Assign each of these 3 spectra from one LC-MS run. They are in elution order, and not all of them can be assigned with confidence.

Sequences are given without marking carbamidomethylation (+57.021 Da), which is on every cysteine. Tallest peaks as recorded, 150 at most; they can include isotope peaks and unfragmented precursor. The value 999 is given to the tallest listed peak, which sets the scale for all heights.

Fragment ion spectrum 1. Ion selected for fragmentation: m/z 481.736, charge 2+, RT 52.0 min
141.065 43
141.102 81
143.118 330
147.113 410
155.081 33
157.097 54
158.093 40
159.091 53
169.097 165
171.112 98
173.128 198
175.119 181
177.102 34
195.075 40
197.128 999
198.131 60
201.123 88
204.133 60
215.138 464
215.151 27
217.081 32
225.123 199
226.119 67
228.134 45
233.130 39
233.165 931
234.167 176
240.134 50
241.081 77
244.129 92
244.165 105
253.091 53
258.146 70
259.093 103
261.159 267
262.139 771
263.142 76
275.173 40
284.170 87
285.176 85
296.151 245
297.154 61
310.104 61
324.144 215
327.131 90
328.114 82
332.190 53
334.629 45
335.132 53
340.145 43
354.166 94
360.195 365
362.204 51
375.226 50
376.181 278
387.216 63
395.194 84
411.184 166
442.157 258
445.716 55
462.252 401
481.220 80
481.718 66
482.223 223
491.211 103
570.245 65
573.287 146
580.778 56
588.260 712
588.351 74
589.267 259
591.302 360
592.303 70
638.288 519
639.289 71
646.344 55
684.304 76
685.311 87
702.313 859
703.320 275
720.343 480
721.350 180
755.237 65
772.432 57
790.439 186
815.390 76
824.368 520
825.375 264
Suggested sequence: FLNPDNDK [strong]; ELEESIDK [very weak]
Mods: none; Calculated monoisotopic mass: 961.4505 Da; Measured neutral mass: 961.457 Da; Residues whose order the peaks leave open: none
Peak identities under the best match: 147.113 y1, 233.165 a2, 234.167 a2 M+1, 244.129 y2-H2O, 261.159 b2, 262.139 y2, 263.142 y2 M+1, 327.131 internal NPD, 376.181 y3, 442.157 internal PDND, 491.211 y4, 588.260 y5, 589.267 y5 M+1, 684.304 b6-NH3, 815.390 y7

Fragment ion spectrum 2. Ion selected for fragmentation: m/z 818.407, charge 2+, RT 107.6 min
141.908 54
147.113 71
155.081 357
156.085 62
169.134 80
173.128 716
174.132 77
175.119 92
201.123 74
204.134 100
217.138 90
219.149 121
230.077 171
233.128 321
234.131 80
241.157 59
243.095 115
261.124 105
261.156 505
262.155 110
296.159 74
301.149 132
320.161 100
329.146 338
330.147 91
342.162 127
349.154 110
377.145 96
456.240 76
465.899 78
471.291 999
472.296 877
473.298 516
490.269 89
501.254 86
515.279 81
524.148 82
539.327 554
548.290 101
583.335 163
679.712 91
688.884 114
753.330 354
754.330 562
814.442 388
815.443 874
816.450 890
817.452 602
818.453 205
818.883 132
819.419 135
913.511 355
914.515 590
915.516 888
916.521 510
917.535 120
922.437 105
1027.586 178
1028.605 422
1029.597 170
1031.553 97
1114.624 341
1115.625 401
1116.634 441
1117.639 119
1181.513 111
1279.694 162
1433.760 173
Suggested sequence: no confident match
Measured neutral mass: 1634.799 Da

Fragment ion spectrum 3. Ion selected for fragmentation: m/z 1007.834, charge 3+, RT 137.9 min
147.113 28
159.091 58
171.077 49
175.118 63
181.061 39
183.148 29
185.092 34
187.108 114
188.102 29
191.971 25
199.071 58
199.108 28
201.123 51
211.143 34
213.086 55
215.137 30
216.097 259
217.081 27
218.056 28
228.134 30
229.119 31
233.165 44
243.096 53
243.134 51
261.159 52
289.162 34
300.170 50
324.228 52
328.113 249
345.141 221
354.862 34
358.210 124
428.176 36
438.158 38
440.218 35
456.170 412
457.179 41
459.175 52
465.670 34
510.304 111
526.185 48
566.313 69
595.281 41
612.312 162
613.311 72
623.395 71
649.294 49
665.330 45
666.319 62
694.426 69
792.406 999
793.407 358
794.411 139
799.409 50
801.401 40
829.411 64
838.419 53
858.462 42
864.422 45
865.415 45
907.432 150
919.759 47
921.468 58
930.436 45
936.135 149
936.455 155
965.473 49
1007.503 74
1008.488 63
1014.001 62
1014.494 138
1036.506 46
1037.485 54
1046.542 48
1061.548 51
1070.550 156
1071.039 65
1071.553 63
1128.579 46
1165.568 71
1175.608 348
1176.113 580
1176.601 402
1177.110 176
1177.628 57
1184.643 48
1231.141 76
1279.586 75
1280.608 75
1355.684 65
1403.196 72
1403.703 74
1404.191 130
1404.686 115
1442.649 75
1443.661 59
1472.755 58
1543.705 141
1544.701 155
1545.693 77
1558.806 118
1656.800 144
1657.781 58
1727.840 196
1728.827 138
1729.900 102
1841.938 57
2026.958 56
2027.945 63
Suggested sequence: TNPDDQPILWLALTYDKEDPEFLMR picked at isotope +1 [strong]
Mods: none; Calculated monoisotopic mass: 3019.4637 Da; Measured neutral mass: 3020.480 Da (M+1 peak); Residues whose order the peaks leave open: T1-N2, P3-D4, D5-Q6, P7-I8, W10-L11, D16-E18, P20-E21, F22-M24
Peak identities: 159.091 imm W, 175.118 y1, 188.102 a2, 199.071 b2-NH3, 216.097 b2, 324.228 internal PIL, 328.113 internal PDD, 428.176 b4, 456.170 internal PDDQ, 510.304 internal PILW, 526.185 b5-NH3, 566.313 y4, 623.395 internal PILWL, 694.426 internal PILWLA, 792.406 y6, 793.407 y6 M+1, 794.411 y6 M+2, 864.422 y14(2+), 907.432 y7, 1014.001 y16(2+), 1014.494 y16(2+) M+1, 1061.548 y17-H2O(2+), 1070.550 y17(2+), 1175.608 y19(2+), 1176.113 y19(2+) M+1, 1231.141 y20-NH3(2+), 1279.586 y10, 1403.196 y23(2+), 1403.703 y23(2+) M+1, 1442.649 y11, 1443.661 y11 M+1, 1543.705 y12, 1544.701 y12 M+1, 1545.693 y12 M+2, 1656.800 y13, 1727.840 y14, 2026.958 y16, 2027.945 y16 M+1

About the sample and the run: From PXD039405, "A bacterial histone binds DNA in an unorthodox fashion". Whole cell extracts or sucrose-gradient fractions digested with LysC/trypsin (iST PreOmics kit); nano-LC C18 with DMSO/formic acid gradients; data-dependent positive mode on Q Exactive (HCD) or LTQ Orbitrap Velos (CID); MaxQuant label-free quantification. Experimental condition: organism: Bdellovibrio bacteriovorus; material: cells; extract: whole cell extract; method: Q Exactive, HCD, 120 min gradient. Digestion protease: trypsin. How were the ions fragmented? By HCD.